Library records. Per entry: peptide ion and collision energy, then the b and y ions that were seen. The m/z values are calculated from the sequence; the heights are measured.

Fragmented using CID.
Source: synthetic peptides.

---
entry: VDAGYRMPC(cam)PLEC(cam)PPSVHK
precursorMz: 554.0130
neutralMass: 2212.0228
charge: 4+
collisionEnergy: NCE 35
mz_values: [157.429,189.780,215.103,222.131,275.474,284.166,284.172,286.140,332.692,343.161,356.183,383.240,388.534,397.187,412.708,441.878,445.713,470.272,474.229,506.225,517.909,525.728,533.771,567.325,569.942,574.255,582.298,624.297,630.797,643.304,664.378,666.983,689.646,695.318,705.325,710.839,775.333,776.359,793.366,824.408,854.410,872.386,890.419,915.902,953.451,964.452,965.436,999.971,1033.966,1050.450,1057.484,1066.535,1163.588,1260.586,1323.618]
intensity_values: [1,1,92,1,5,5,5,25,25,6,8,10,31,6,19,4,13,7,46,25,19,62,19,11,113,8,160,124,9,302,50,999,10,13,86,26,23,8,9,27,4,2,3,3,19,3,4,1,2,2,1,2,2,1,1]
ion: ["y4^3","y5^3","b2","y6^3","y7^3","y5^2","y2","b3","y6^2","b4","y9^3","y3","y10^3","b7^2","y7^2","y11^3","b8^2","y4","y12^3","b5","y13^3","b9^2","y9^2","y5","y14^3","b10^2","y10^2","y15^3","b11^2","y16^3","y6","y17^3","b18^3","b12^2","y18^3","y12^2","b13^2","y13^2","b7","y7","y14^2","b15^2","b8","b16^2","y8","y16^2","b17^2","y17^2","b18^2","b9","y18^2","y9","y10","b11","y11"]

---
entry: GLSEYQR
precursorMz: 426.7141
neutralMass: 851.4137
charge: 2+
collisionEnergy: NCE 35
mz_values: [171.113,175.119,258.145,298.145,303.178,341.661,387.187,398.203,466.241,550.251,595.283,678.309,682.315]
intensity_values: [217,63,60,3,60,337,66,11,208,36,127,60,999]
ion: ["b2","y1","b3","y4^2","y2","y5^2","b4","y6^2","y3","b5","y4","b6","y5"]

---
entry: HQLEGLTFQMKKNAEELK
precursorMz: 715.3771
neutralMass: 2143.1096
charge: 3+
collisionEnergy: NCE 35
mz_values: [260.197,266.125,283.140,295.163,352.185,379.209,389.239,390.206,416.232,463.740,480.280,508.251,518.282,527.769,545.800,565.273,589.319,609.829,678.357,683.363,721.385,733.887,778.406,779.405,790.429,818.940,831.457,878.446,883.461,926.473,940.003,942.967,959.552,999.509,1004.033,1054.532,1090.593,1185.572,1218.651,1313.667,1365.719,1466.767,1555.805,1636.873]
intensity_values: [38,61,1,1,1,14,19,14,10,6,18,26,16,10,21,13,22,17,51,56,7,48,14,60,19,149,104,83,221,40,999,314,57,119,441,37,41,31,9,10,8,5,1,1]
ion: ["y2","b2","b5^2","y5^2","y6^2","b3","y3","b7^2","y7^2","b8^2","y8^2","b4","y4","b9^2","y9^2","b5","y5","y10^2","b6","y11^2","b12^2","y12^2","b13^2","b7","y13^2","y14^2","y7","b15^2","y15^2","b8","y16^2","b16^2","y8","b17^2","y17^2","b9","y9","b10","y10","b11","y11","y12","b13","y14"]